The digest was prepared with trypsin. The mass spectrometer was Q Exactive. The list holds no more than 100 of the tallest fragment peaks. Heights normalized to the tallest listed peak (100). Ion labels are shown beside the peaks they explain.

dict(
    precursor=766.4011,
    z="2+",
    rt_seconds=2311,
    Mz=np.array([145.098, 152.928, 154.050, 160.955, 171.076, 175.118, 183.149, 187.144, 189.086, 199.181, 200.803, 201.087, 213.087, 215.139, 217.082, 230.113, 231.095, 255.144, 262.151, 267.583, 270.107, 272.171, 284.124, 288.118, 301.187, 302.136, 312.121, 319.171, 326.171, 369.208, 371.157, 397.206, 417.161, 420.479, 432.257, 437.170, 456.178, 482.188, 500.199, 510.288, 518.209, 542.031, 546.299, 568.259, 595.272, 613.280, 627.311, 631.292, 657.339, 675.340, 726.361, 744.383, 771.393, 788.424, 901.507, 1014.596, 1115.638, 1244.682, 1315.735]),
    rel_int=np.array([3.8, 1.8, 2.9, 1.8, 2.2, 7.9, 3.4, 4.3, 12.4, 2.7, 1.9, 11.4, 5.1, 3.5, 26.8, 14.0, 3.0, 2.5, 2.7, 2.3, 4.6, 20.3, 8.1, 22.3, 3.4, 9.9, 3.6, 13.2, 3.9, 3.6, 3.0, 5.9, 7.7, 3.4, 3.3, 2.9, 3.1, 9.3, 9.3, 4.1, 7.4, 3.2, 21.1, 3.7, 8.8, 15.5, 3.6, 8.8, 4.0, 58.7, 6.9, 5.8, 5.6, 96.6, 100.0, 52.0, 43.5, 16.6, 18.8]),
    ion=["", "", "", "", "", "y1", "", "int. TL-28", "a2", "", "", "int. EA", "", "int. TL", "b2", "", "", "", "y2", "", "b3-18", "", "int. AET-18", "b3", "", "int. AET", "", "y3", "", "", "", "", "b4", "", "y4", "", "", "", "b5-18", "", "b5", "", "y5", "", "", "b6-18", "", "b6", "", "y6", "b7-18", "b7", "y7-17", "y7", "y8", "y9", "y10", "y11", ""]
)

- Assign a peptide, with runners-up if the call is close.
  SEAETLLIENLGSR
How sure: high

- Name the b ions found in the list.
  b2, b3, b4, b5, b6 and b7.